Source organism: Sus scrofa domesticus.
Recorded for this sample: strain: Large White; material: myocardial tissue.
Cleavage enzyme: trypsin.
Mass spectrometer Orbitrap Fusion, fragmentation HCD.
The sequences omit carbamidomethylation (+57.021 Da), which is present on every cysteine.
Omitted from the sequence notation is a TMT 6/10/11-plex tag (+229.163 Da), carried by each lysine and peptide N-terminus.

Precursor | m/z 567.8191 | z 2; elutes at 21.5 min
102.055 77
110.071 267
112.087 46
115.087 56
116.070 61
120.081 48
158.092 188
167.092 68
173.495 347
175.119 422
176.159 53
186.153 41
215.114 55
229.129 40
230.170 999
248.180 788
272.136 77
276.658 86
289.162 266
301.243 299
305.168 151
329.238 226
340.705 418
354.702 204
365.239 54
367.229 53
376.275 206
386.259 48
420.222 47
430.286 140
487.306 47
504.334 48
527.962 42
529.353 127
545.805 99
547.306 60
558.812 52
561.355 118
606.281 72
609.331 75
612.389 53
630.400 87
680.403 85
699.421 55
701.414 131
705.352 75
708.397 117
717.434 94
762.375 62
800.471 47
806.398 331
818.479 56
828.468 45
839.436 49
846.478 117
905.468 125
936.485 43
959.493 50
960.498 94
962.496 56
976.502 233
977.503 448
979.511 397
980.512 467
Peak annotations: immonium E = 102.055; immonium R-NH3 = 112.087; y1-NH3 = 158.092; y1 = 175.119; y2-NH3 = 215.114; cleaved tag = 230.170; y3-NH3 = 272.136; y3 = 289.162; a1 = 301.243; b1 = 329.238; b2 = 430.286; b3 = 529.353; precursor-H2O^2 = 558.812; y6 = 606.281; b4-H2O = 612.389; b4 = 630.400; b5-H2O = 699.421; y7 = 705.352; b5 = 717.434; y8 = 806.398; a6 = 818.479; b6-H2O = 828.468; b6 = 846.478
Sequence: VTVTSEGGR
Confidence: 0.99
Molecular formula: C44[13C]4H84N13[15N]O17
Calculated monoisotopic mass: 1133.6243 Da
Error: -0.6 ppm
Bonds covered: 7 of 8
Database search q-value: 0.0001